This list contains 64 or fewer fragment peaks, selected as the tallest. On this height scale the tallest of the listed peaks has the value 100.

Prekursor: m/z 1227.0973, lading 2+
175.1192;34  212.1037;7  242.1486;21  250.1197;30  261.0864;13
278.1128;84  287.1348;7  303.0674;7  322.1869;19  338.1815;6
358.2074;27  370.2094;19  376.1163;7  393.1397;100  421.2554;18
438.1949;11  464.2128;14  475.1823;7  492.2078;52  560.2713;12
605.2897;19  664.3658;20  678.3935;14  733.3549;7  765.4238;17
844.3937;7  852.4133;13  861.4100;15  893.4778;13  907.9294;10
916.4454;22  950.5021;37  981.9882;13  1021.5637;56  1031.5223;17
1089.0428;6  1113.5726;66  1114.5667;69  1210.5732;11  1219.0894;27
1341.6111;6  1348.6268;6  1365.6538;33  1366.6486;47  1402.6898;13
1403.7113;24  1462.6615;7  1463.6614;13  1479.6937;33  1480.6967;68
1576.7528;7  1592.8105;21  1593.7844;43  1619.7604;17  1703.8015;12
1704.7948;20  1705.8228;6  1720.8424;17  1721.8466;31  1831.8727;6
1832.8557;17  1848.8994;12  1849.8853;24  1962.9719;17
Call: NYDVLQQLNHDYGQSGSIVFR (prob. 99%)
PTMs: none; Theoretical neutral mass: 2452.1771 Da; Mass error: +1.2 ppm; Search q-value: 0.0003; Order not shown by the fragments: N1-Y2, H10-D11, G16-I18
Interpreted peaks: 175.1192 y(1); 242.1486 internal LQ; 250.1197 a(2); 261.0864 b(2)-NH3; 278.1128 b(2); 322.1869 y(2); 370.2094 internal LQQ; 376.1163 b(3)-NH3; 393.1397 b(3); 421.2554 y(3); 464.2128 a(4); 475.1823 b(4)-NH3; 492.2078 b(4); 605.2897 b(5); 678.3935 y(6); 733.3549 b(6); 765.4238 y(7); 844.3937 b(7)-NH3; 852.4133 y(15)-NH3^2; 861.4100 b(7); 893.4778 y(8); 916.4454 y(16)-NH3^2; 950.5021 y(9); 1113.5726 y(10); 1114.5667 y(10) iso1; 1210.5732 y(11)-H2O; 1348.6268 y(12)-NH3; 1365.6538 y(12); 1366.6486 y(12) iso1; 1462.6615 y(13)-NH3; 1479.6937 y(13); 1703.8015 y(15)-NH3; 1704.7948 y(15)-NH3 iso1; 1720.8424 y(15); 1721.8466 y(15) iso1; 1831.8727 y(16)-NH3; 1848.8994 y(16)

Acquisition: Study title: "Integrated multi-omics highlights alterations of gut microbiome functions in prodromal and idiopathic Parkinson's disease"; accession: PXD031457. Sample details: organism: human gut metagenome; material: feces. Proteins were digested with trypsin. Acquisition instrument: Q Exactive HF.